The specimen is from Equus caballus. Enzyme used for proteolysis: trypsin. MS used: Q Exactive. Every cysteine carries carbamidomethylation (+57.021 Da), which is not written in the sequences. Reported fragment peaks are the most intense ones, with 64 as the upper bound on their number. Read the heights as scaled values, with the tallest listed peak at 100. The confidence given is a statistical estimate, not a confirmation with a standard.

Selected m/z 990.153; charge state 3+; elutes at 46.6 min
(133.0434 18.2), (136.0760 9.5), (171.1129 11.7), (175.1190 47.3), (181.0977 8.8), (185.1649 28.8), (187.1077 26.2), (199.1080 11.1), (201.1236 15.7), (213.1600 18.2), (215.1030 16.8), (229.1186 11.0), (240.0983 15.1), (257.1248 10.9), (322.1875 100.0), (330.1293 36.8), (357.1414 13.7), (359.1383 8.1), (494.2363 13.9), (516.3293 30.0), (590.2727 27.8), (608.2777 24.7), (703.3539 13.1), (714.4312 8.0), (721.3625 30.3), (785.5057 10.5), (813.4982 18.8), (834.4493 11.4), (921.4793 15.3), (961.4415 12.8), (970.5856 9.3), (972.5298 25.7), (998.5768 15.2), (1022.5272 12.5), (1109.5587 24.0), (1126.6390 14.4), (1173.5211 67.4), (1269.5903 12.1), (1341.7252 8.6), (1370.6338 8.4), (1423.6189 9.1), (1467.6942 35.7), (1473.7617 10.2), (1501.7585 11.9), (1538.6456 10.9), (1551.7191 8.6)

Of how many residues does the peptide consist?
Number of residues: 26.

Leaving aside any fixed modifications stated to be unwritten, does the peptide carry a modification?
Negative.

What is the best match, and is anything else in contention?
{"VLFRPTVGQQQSCPTCSTSLLNGDFR": "near certain"}

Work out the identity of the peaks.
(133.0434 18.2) Imm-C(cam), (136.0760 9.5) ?, (171.1129 11.7) internal-PT-CO, (175.1190 47.3) y1, (181.0977 8.8) internal-PT-H2O, (185.1649 28.8) a2, (187.1077 26.2) ?, (199.1080 11.1) internal-PT, (201.1236 15.7) internal-TV, (213.1600 18.2) b2, (215.1030 16.8) ?, (229.1186 11.0) ?, (240.0983 15.1) ?, (257.1248 10.9) internal-QQ, (322.1875 100.0) y2, (330.1293 36.8) ?, (357.1414 13.7) ?, (359.1383 8.1) internal-CPT, (494.2363 13.9) y4, (516.3293 30.0) b4, (590.2727 27.8) y5-H2O, (608.2777 24.7) y5, (703.3539 13.1) y6-H2O, (714.4312 8.0) b6, (721.3625 30.3) y6, (785.5057 10.5) a7, (813.4982 18.8) b7, (834.4493 11.4) y7, (921.4793 15.3) y8, (961.4415 12.8) ?, (970.5856 9.3) a9, (972.5298 25.7) ?, (998.5768 15.2) b9, (1022.5272 12.5) y9, (1109.5587 24.0) y10, (1126.6390 14.4) b10, (1173.5211 67.4) ?, (1269.5903 12.1) y11, (1341.7252 8.6) b12, (1370.6338 8.4) y12, (1423.6189 9.1) ?, (1467.6942 35.7) y13, (1473.7617 10.2) a13, (1501.7585 11.9) b13, (1538.6456 10.9) ?, (1551.7191 8.6) ?

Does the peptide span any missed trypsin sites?
No.

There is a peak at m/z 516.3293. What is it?
m/z 516.3293 is b4: the first 4 residues (VLFR), charge 1+.

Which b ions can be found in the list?
b2, b4, b6, b7, b9, b10, b12 and b13.